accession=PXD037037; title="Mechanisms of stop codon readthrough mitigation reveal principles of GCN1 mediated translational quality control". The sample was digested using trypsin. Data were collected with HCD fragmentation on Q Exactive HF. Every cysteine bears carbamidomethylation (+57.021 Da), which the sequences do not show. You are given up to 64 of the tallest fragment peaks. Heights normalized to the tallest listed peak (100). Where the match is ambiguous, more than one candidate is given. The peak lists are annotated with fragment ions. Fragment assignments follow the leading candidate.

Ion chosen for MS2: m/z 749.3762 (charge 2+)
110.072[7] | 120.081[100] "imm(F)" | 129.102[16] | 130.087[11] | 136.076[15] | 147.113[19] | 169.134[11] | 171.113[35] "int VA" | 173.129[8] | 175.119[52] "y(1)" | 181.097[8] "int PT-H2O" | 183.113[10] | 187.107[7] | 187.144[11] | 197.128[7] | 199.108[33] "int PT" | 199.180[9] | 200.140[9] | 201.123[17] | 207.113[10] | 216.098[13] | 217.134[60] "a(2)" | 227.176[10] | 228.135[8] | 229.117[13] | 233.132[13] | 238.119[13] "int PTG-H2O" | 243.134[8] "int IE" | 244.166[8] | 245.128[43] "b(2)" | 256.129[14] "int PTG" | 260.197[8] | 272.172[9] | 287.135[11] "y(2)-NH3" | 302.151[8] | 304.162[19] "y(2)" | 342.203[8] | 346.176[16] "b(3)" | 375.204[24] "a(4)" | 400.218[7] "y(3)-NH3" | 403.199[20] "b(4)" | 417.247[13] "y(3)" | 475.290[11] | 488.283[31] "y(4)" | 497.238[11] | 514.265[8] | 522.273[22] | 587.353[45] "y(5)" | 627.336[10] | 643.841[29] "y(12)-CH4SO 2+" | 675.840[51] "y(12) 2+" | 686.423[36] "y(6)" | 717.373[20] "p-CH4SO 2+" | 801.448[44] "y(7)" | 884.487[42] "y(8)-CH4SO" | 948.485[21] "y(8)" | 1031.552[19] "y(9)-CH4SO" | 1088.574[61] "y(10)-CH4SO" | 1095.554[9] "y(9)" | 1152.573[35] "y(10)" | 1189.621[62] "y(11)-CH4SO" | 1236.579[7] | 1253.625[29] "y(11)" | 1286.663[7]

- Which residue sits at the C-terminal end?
  Arginine [R].

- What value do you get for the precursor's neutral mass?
  The neutral mass is 1496.738 Da, from (m/z − 1.00728) × 2.

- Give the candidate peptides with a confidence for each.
  FPTGFM(ox)DVVAIER
P(correct): 0.99